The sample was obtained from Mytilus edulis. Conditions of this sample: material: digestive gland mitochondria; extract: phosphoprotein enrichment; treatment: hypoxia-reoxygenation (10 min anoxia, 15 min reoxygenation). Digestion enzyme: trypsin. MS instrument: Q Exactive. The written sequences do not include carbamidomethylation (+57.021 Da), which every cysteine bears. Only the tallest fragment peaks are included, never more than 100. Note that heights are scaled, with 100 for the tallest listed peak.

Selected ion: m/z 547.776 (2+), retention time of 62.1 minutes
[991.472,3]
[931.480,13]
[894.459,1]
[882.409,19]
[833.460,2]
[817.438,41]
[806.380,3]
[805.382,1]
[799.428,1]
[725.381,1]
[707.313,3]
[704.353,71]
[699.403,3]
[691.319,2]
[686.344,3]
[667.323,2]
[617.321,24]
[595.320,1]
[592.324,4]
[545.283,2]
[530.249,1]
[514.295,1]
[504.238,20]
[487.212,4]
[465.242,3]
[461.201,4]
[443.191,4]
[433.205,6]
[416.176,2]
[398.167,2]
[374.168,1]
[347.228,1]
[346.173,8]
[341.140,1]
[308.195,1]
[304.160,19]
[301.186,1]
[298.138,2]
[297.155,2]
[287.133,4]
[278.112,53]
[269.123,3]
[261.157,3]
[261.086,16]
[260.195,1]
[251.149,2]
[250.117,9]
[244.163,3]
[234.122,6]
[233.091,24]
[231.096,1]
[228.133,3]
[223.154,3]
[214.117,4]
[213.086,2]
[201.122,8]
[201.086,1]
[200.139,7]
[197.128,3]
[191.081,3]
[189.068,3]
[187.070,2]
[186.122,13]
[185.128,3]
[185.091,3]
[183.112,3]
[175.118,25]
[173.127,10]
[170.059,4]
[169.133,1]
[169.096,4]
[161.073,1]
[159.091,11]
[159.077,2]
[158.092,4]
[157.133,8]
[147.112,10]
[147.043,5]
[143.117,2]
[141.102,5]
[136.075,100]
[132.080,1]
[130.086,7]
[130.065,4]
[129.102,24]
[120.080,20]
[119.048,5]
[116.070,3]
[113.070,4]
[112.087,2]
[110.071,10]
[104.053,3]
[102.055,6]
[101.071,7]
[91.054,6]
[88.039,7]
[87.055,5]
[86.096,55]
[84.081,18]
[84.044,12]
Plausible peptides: {"YNISLAEER": "99%"}
PTMs: none; Calculated monoisotopic mass: 1093.5404 Da; Explained intensity: 63%; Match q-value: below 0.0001; Taxon: Mytilus edulis
Interpreted peaks:
imm(E-H2O)	84.044
imm(L/I)	86.096
imm(N)	87.055
imm(E)	102.055
imm(R-NH3)	112.087
imm(Y)	136.075
internal-LA-CO	157.133
y1-NH3	158.092
internal-IS-CO	173.127
y1	175.118
internal-IS-H2O	183.112
internal-LA	185.128
internal-NI-CO	200.139
internal-AE	201.086
internal-IS	201.122
internal-NI	228.133
a2	250.117
b2-NH3	261.086
b2	278.112
y2-NH3	287.133
y2	304.160
b3-NH3	374.168
y3-NH3	416.176
y3	433.205
b4-NH3	461.201
y4-NH3	487.212
y4	504.238
y5	617.321
y6-H2O	686.344
y6	704.353
y7-H2O	799.428
y7	817.438
y8	931.480